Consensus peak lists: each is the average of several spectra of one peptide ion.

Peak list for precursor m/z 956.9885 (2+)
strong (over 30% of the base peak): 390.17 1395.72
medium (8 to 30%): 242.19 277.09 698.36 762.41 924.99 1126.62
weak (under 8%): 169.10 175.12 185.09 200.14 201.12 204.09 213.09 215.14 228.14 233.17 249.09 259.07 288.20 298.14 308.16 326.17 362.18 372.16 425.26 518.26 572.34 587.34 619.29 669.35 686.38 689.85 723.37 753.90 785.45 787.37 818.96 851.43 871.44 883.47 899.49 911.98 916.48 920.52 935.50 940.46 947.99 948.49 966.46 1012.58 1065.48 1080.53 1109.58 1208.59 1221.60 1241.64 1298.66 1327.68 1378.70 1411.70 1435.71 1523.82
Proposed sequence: M[Oxidation]ELKPGDNLNVNFHLR, almost certain, 99%
Modified residues: oxidation on M1; Chemical formula: C83H133N25O25S; Theoretical neutral mass: 1911.9625 Da; Explained intensity: 84%; Bond coverage: 15 of 15; Species: Mus musculus
Matched peaks:
175.12: y1
288.20: y2
425.26: y3
572.34: y4
686.38: y5
785.45: y6
899.49: y7
1012.58: y8
1126.62: y9
1241.64: y10
1298.66: y11
1395.72: y12
698.36: y12(2+)
1523.82: y13
762.41: y13(2+)
818.96: y14(2+)
883.47: y15(2+)
277.09: b2
390.17: b3
518.26: b4
787.37: b7
669.35: y5-NH3
1109.58: y9-NH3
1378.70: y12-NH3
689.85: y12-NH3(2+)
753.90: y13-NH3(2+)
213.09: b2-CH4SO
259.07: b2-H2O
326.17: b3-CH4SO
372.16: b3-H2O
723.37: b7-CH4SO
249.09: a2
362.18: a3
924.99: parent-CH4SO(2+)
947.99: parent-H2O(2+)
948.49: parent-NH3(2+)
200.14: internal NL-CO
228.14: internal NL
242.19: internal LK

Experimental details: The biological material was derived from Mus musculus. Note that fragmentation was by HCD.